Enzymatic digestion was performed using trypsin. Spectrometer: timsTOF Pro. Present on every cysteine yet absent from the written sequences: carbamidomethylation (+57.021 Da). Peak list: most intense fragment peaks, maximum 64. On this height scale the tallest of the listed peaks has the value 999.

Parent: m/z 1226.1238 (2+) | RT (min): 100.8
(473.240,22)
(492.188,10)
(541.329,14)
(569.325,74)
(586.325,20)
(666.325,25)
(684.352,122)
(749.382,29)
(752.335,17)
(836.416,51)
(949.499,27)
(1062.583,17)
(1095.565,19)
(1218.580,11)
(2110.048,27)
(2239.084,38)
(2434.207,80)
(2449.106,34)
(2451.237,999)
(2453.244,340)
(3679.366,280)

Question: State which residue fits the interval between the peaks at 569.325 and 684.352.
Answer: The difference is 115.027, which corresponds to aspartate (D), residue mass 115.027.

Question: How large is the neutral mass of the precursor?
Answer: Take the m/z, subtract 1.00728, multiply what remains by 2, and you get 2450.233 Da.

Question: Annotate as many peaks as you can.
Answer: [(473.240, "y3 +YYK"), (586.325, "y4 +I"), (749.382, "y5 +Y"), (836.416, "y6 +S"), (949.499, "y7 +I"), (1062.583, "y8 +L"), (2110.048, "y17"), (2239.084, "y18 +E"), (569.325, "b5"), (684.352, "b6 +D"), (1095.565, "b10"), (541.329, "a5"), (2451.237, "precursor")]

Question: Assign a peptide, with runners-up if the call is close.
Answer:
1) LVENLDPNTVMYLISYIYYK (confident, 99%)

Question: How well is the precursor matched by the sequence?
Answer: Theory gives m/z 1226.1294; the error is then -4.6 ppm.

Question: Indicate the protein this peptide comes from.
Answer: Thyroxine-binding globulin (A0A8D0AXP2, Sander lucioperca), residues 173 to 192.